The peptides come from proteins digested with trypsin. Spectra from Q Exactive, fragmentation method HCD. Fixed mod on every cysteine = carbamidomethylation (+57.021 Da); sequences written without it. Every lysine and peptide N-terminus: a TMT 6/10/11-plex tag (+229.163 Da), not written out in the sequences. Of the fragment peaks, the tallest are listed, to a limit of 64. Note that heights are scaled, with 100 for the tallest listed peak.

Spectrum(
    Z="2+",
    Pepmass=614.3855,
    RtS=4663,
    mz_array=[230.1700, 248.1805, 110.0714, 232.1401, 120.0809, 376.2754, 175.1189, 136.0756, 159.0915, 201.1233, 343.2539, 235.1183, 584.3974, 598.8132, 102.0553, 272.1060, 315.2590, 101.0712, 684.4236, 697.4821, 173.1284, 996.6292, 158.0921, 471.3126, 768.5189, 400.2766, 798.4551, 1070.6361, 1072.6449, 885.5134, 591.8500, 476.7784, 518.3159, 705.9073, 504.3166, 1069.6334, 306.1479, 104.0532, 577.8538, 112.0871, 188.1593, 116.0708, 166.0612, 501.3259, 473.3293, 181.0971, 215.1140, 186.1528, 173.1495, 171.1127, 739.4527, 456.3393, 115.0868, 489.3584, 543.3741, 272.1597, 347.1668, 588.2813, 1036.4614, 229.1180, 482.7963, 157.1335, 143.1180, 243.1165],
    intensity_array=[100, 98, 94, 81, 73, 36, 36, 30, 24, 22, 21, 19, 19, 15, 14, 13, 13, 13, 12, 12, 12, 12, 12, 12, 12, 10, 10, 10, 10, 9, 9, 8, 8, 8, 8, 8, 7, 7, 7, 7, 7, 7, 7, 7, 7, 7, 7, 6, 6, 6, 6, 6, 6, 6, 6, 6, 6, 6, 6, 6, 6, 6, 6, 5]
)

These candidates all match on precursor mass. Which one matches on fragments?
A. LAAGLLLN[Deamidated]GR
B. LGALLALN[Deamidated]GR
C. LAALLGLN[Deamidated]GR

The answer is LGALLALN[Deamidated]GR, option B.

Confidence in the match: 99%
Fragment assignments:
* 230.1700 = whole tag
* 232.1401 = y2
* 175.1189 = y1
* 343.2539 = b1
* 584.3974 = b4
* 315.2590 = a1
* 697.4821 = b5
* 996.6292 = b8
* 158.0921 = y1-NH3
* 471.3126 = b3
* 768.5189 = b6
* 400.2766 = b2
* 885.5134 = y9
* 112.0871 = R-NH3 immonium
* 215.1140 = y2-NH3
* 347.1668 = y3